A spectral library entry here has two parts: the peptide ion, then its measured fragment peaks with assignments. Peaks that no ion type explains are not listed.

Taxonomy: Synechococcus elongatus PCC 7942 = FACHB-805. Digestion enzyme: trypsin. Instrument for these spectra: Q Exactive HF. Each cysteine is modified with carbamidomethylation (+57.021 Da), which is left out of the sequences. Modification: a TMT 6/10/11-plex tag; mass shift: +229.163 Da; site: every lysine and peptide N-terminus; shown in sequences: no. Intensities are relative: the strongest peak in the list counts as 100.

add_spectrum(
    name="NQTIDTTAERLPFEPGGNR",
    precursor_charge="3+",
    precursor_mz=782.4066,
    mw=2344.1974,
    msms=[
    (500.258,100.00,"y5"),
    (230.171,57.67,"tag ion"),
    (873.422,53.76,"y8"),
    (175.119,50.39,"y1"),
    (801.431,44.53,"b5"),
    (772.895,41.41,"y14²⁺"),
    (923.481,23.03,"b14²⁺"),
    (344.213,21.15,"b1"),
    (483.232,21.13,"y5-NH3"),
    (573.320,20.90,"b3"),
    (680.357,19.63,"b10²⁺"),
    (986.506,18.87,"y9"),
    (472.272,16.39,"b2"),
    (112.087,15.37,"imm R-NH3"),
    (776.734,15.14,"p-NH3³⁺"),
    (686.404,15.06,"b4"),
    (158.093,12.81,"y1-NH3"),
    (212.103,11.46,"int. PGG"),
    (571.808,11.46,"y10²⁺"),
    (326.146,10.28,"int. PGGN"),
    (902.480,9.55,"b6"),
    (1003.525,8.86,"b7"),
    (316.219,7.42,"a1"),
    (444.277,7.21,"a2"),
    (859.464,7.20,"b13²⁺ 13C"),
    (155.082,7.05,"int. PG"),
    (1342.684,6.56,"y12"),
    (173.092,6.44,"int. TA"),
    (1203.609,6.27,"b9"),
    (157.109,6.23,"y1-H2O"),
    (629.300,6.21,"y6"),
    (120.081,6.17,"imm F"),
    (272.135,6.16,"y2-NH3"),
    (245.129,6.04,"int. PF"),
    (374.171,5.94,"int. PFE"),
    (1074.563,5.64,"b8"),
    (736.901,5.59,"b11²⁺"),
    (217.134,5.32,"int. PF-CO"),
    (856.395,5.26,"y8-NH3"),
    (437.214,5.11,"y8²⁺"),
    (764.387,4.92,"y14-NH3²⁺"),
    (937.473,4.84,"y17²⁺"),
    (858.962,4.83,"b13²⁺"),
    (201.087,4.25,"int. AE"),
    (830.406,4.24,"y15²⁺"),
    (545.324,4.01,"a3"),
    (1325.662,3.86,"y12-NH3"),
    (886.950,3.85,"y16²⁺")
]
)
Probability correct: 99%

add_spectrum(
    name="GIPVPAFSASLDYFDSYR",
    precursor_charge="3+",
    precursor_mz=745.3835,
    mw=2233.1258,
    msms=[
    (596.397,100.00,"b4"),
    (120.081,76.07,"imm F"),
    (136.076,59.62,"imm Y"),
    (400.276,56.54,"b2"),
    (230.171,40.50,"tag ion"),
    (175.119,36.96,"y1"),
    (425.215,32.79,"y3"),
    (764.487,29.03,"b6"),
    (169.097,28.81,"int. PA"),
    (850.374,20.47,"y6"),
    (568.402,19.85,"a4"),
    (141.102,18.10,"int. PA-CO"),
    (965.400,16.46,"y7"),
    (372.281,13.98,"a2"),
    (1165.517,12.40,"y9"),
    (497.329,10.54,"b3"),
    (158.093,10.42,"y1-NH3"),
    (287.192,10.07,"b1"),
    (251.103,9.20,"int. SY"),
    (687.310,8.22,"y5"),
    (201.124,7.96,"int. SL"),
    (173.129,7.50,"int. SL-CO"),
    (217.097,7.01,"int. FS-H2O"),
    (736.492,6.46,"a6"),
    (223.108,6.18,"int. SY-CO"),
    (1078.485,6.08,"y8"),
    (159.077,6.02,"int. SA"),
    (540.242,5.88,"y4"),
    (316.166,5.86,"int. PAF"),
    (197.129,5.85,"int. PV"),
    (1323.586,5.25,"y11"),
    (235.108,5.07,"int. FS"),
    (316.151,4.92,"int. SLD"),
    (183.150,4.84,"int. IP-CO"),
    (112.087,4.66,"imm R-NH3"),
    (211.144,4.23,"int. IP"),
    (321.156,4.22,"y2-NH3"),
    (1236.554,4.08,"y10"),
    (229.119,4.00,"int. LD"),
    (338.182,3.83,"y2"),
    (169.134,3.72,"int. PV-CO"),
    (279.098,3.61,"int. DY"),
    (911.556,3.16,"b7"),
    (141.066,3.13,"int. SA-H2O"),
    (408.188,2.97,"y3-NH3"),
    (403.198,2.96,"int. PAFS"),
    (207.113,2.82,"int. FS-CO")
]
)
Probability correct: 99%

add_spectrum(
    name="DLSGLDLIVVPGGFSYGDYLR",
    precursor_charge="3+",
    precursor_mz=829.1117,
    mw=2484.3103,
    msms=[
    (943.530,100.00,"b7"),
    (1231.575,82.96,"y11"),
    (230.170,67.35,"tag ion"),
    (175.119,61.70,"y1"),
    (136.076,46.13,"imm Y"),
    (120.081,40.87,"imm F"),
    (451.266,38.61,"y3"),
    (1056.612,24.26,"b8"),
    (602.336,22.39,"b4"),
    (212.103,19.71,"int. PGG"),
    (155.081,19.24,"int. PG"),
    (1134.522,16.20,"y10"),
    (345.197,14.59,"b1"),
    (873.409,13.34,"y7"),
    (715.419,11.92,"b5"),
    (201.124,11.76,"int. LS"),
    (229.118,11.01,"int. LD"),
    (143.118,10.98,"int. GL-CO"),
    (545.312,9.57,"b3"),
    (786.378,9.55,"y6"),
    (1155.684,9.23,"b9"),
    (286.139,9.13,"int. GLD"),
    (1330.642,9.07,"y12"),
    (942.500,8.90,"y17²⁺"),
    (458.282,8.53,"b2"),
    (158.093,8.30,"y1-NH3"),
    (171.113,8.30,"int. GL"),
    (197.129,7.53,"int. VP"),
    (112.087,7.47,"imm R-NH3"),
    (812.429,7.08,"b6-H2O"),
    (1077.497,6.89,"y9"),
    (623.314,6.74,"y5"),
    (359.170,6.54,"int. PGGF"),
    (254.149,6.20,"int. VPG"),
    (687.423,5.99,"a5"),
    (1429.705,5.89,"y13"),
    (183.113,5.74,"int. LS-H2O"),
    (288.202,5.70,"y2"),
    (616.290,5.15,"y11²⁺"),
    (1213.561,4.60,"y11-H2O"),
    (336.118,4.42,"int. YGD")
]
)
Probability correct: 99%